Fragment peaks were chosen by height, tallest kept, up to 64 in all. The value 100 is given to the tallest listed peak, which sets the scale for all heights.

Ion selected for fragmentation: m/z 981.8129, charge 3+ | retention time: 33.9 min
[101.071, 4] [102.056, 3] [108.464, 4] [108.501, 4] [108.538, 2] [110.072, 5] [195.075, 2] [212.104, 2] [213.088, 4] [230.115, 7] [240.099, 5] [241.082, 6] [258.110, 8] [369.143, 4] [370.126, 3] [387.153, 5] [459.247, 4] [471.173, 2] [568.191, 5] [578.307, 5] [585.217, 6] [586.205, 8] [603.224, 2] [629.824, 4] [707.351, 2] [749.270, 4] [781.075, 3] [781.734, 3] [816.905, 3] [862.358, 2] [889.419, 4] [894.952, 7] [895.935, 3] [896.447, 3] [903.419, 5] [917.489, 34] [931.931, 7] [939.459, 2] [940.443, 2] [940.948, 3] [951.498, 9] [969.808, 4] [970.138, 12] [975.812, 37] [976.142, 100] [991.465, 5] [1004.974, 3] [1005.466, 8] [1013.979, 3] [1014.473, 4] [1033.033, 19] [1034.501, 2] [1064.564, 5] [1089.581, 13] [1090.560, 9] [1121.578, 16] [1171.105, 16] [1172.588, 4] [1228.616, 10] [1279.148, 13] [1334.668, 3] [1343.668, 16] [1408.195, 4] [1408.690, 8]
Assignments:
m/z 101.071: a1
m/z 102.056: immonium E
m/z 110.072: immonium H
m/z 230.115: a2
m/z 240.099: b2-H2O
m/z 241.082: b2-NH3
m/z 258.110: b2
m/z 369.143: b3-H2O
m/z 370.126: b3-NH3
m/z 387.153: b3
m/z 459.247: y8++
m/z 471.173: b4-NH3
m/z 578.307: y5
m/z 585.217: b5-H2O
m/z 586.205: b5-NH3
m/z 603.224: b5
m/z 629.824: y11++
m/z 707.351: y6
m/z 749.270: b6-NH3
m/z 816.905: y15++
m/z 862.358: b7-NH3
m/z 894.952: y16++
m/z 903.419: b15-NH3++
m/z 917.489: y8
m/z 931.931: b16-NH3++
m/z 940.443: b16++
m/z 940.948: b16++ isotope
m/z 951.498: y17++
m/z 975.812: p-H2O+++
m/z 976.142: p-NH3+++
m/z 1004.974: b17-H2O++
m/z 1005.466: b17-NH3++
m/z 1013.979: b17++
m/z 1014.473: b17++ isotope
m/z 1033.033: y18++
m/z 1064.564: y9
m/z 1089.581: y19++
m/z 1121.578: y10
m/z 1171.105: y20++
m/z 1228.616: y21++
m/z 1279.148: y22++
m/z 1334.668: y23-H2O++
m/z 1343.668: y23++
m/z 1408.195: y24++
m/z 1408.690: y24++ isotope
Potential peptides:
* QEETDYLYLRGPYGHGFPLEQFAGR (99%)
Calculated monoisotopic mass: 2942.3988 Da | Explained intensity: 85% | Cleavages seen: 16 of 24 | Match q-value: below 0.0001 | Protein match: Cytochrome-c3 hydrogenase, gamma subunit (DEACI_4026, A0A8S0VYM7) | Protein positions: 79-103 | Observed mass: 2942.417 Da | Residues the ladder does not order: G11-G14, P18-L19, Q21-R25

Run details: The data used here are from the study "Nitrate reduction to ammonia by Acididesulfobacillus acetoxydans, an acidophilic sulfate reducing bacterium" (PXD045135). Sample: Acididesulfobacillus acetoxydans. Experimental condition: strain: DSM 29876; material: cells; medium: anoxic basal medium with glycerol and yeast extract; time: mid-exponential phase; treatment: nitrate as electron acceptor (20 mM nitrate). Cleaved with trypsin. MS instrument: Orbitrap Exploris 480 | fragmentation: HCD.